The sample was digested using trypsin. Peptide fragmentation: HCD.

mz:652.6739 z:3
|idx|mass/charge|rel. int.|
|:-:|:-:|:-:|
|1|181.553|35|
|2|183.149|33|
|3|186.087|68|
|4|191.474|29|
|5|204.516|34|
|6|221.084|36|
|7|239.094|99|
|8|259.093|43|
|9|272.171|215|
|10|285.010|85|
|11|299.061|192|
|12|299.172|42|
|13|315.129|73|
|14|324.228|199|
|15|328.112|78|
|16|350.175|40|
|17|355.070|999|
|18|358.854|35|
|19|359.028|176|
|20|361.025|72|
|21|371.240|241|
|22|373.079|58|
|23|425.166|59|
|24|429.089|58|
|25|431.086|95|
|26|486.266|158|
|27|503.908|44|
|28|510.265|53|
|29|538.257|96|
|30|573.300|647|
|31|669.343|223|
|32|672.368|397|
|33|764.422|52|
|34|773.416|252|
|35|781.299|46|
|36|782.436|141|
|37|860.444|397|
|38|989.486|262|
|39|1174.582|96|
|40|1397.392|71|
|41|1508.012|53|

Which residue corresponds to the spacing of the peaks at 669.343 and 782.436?
The match is leucine or isoleucine (L/I): gap 113.093, residue mass 113.084.

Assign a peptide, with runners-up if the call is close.
EESPLLIGQQ(+0.98)STVSDVPR (85%); EESPLLIGQQSTVSDVPR isolated at M+1 (10%)

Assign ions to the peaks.
y2 at 272.171; y3 at 371.240; y4 at 486.266; y5 at 573.300; y6 at 672.368; y7 at 773.416; y8 at 860.444; y9 at 989.486; y11 at 1174.582; b2 at 259.093; b6 at 669.343; b7 at 782.436; b3-H2O at 328.112; b4-H2O at 425.166; b5-H2O at 538.257; b7-H2O at 764.422; int GQ at 186.087; int IGQ at 299.172; int GQQ(+0.98) at 315.129; int PLL at 324.228

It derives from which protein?
Fibronectin (FN1, P02751), residues 1526 to 1543.